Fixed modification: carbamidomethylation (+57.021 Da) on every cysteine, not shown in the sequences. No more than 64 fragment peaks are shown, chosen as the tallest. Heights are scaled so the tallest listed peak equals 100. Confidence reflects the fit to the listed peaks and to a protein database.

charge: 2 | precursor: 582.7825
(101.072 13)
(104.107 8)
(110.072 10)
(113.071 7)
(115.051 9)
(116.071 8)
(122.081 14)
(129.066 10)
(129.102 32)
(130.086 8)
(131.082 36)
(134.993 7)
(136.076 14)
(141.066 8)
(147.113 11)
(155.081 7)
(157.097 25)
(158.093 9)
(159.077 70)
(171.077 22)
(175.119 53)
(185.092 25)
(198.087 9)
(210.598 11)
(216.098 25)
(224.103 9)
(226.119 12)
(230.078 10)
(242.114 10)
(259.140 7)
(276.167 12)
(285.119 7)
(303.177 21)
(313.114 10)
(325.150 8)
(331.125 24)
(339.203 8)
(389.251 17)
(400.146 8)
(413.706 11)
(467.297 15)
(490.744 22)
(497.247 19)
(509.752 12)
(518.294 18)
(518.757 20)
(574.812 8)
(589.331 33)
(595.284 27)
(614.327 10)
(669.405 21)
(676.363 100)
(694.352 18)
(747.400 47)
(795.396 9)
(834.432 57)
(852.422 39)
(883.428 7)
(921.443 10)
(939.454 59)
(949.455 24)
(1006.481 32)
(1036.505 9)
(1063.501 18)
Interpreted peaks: y1 +R at 175.12, y2 +T at 276.17, y3 +L at 389.25, y4 +E at 518.29, y5 +A at 589.33, y6 +S at 676.36, y7 +A at 747.40, y8 +S at 834.43, y9 +D at 949.46, y10 +G at 1006.48, y11 +G at 1063.50, b2 +TG at 159.08, b3 +G at 216.10, b4 +D at 331.13, y1-NH3 at 158.09, y2-NH3 at 259.14, b2-H2O at 141.07, b3-H2O at 198.09, b4-H2O at 313.11, b5-H2O at 400.15, a2 at 131.08, internal-GG at 115.05, internal-GGD at 230.08
Candidates, best first:
1. TGGDSASAELTR: 90%
Elemental formula: C45H77N15O21; Theoretical neutral mass: 1163.5418 Da; Backbone bonds with an ion: 11 of 11; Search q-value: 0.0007; Neutral mass: 1163.550 Da
Looks chimeric with: GAPSGTVYEQR [z=2] - b2 at 129.07, b3 at 226.12, y2 at 303.18, y4 at 595.28, y5 at 694.35, y6 at 795.40, y7 at 852.42, y8 at 939.45, y9 at 1036.51

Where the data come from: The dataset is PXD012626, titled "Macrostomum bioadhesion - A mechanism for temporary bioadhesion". Origin (species): Macrostomum lignano. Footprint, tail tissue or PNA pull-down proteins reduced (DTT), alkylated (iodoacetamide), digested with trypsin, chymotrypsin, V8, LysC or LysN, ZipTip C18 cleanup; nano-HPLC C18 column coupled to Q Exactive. Conditions of this sample: strain: DV1. Digest: trypsin. Precursors were fragmented using HCD; instrument: Q Exactive.